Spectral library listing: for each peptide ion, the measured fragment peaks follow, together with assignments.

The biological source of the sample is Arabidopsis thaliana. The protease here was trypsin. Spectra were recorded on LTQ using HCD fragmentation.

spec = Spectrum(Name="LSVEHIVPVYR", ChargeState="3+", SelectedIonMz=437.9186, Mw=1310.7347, x=[101.071,102.055,104.053,110.071,120.081,129.066,129.102,130.065,130.086,136.075,141.102,143.118,147.112,156.076,157.133,159.091,159.112,166.086,169.097,169.133,170.060,173.128,175.088,175.119,177.102,182.081,183.112,185.164,187.107,187.144,197.128,199.180,201.123,207.112,213.159,215.138,223.155,227.174,231.113,233.164,234.143,235.107,240.097,246.180,249.098,249.159,251.149,257.123,261.159,267.107,267.654,306.689,312.026,318.109,321.155,331.696,338.181,341.216,361.206,366.177,374.245,380.191,384.188,394.139,401.214,409.223,425.213,442.260,450.724,453.209,467.227,485.249,492.244,500.282,506.782,534.302,538.297,546.279,566.292,574.334,575.323,599.832,612.373,613.366,614.286,614.388,615.276,616.287,633.371,639.315,645.349,646.342,662.386,665.367,672.403,679.374,716.382,746.455,760.433,883.510], I=[48,65,152,257,999,74,229,247,124,563,114,99,199,97,63,87,94,52,41,82,335,194,49,363,126,41,43,106,85,274,86,135,144,519,53,69,50,47,75,558,43,79,177,118,39,109,63,54,310,99,80,45,61,46,55,107,196,39,45,65,48,45,59,73,231,47,45,179,49,114,40,175,41,155,46,530,52,88,164,45,66,174,48,468,119,143,48,49,272,158,60,41,158,46,97,54,60,203,87,62], ion=["","imm(E)","","imm(H)","","","","","","imm(Y)","","","","","","","","","","","","a2","","y1","","","b2-H2O","","","","","","b2","","","","","","","","","","","","","","","","","","y4^2+","","","","y2-NH3","","y2","","","int(VEH)","","int(EHI)","","","","","","y7^2+","","int(SVEH)","","","","","y8^2+","y4","a5","","b5","","","y10^2+","","","","","","","y5","","","","","","","b6","","y6","b7-H2O","y7"])
Assignment confidence: 99%

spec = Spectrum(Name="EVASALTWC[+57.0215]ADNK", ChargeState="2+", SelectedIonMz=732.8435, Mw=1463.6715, x=[101.071,102.055,110.071,120.081,127.087,129.102,130.086,131.081,133.042,136.075,141.065,143.117,147.112,156.076,157.133,159.075,159.091,166.061,171.112,175.118,183.112,185.127,187.106,197.127,199.180,201.123,211.107,212.102,213.159,215.138,216.097,223.154,227.175,228.133,229.117,230.112,231.114,234.122,235.104,242.149,243.107,243.132,244.163,248.137,251.149,254.149,261.154,274.119,276.133,282.144,283.143,290.130,293.088,300.154,318.125,326.241,327.242,350.144,351.165,355.233,369.176,376.183,414.212,422.203,440.213,447.217,483.222,520.210,533.304,579.290,607.248,611.780,675.328,675.825,700.364,711.863,714.373,715.365,724.346,728.312,793.327,837.409,863.469,868.391,878.397,894.373,925.553,926.549,950.494,965.439,978.485,1007.458,1049.528,1078.501,1112.506,1165.531,1212.591,1223.545,1236.558,1240.566], I=[430,75,289,189,75,313,73,72,66,283,77,69,172,161,141,131,164,200,63,251,273,102,129,63,436,879,166,155,86,122,113,131,322,96,380,70,87,167,114,198,74,161,87,155,559,93,225,74,110,208,222,99,117,142,62,69,86,101,256,418,149,110,126,192,134,173,236,67,82,68,304,158,82,91,247,172,82,99,76,69,271,64,71,87,116,376,113,119,62,999,63,285,151,123,360,145,229,119,201,71], ion=["","a1","","","","y1-H2O","y1-NH3","","imm(C(cam))","","","","y1","","","","imm(W)","","","","","","","","","a2","b2-H2O","int(ASA-H2O)","","","","","","","b2","int(ASA)","","","","","","","","","","","y2","","","b3-H2O","","","","b3","","","","","","","b4-H2O","y3","","","b5-H2O","y4","","","","","y5","","","","","","","","","","y6","","","","","y7","","","","","","y8","","y9","","y10","","","y11",""])
Assignment confidence: 99%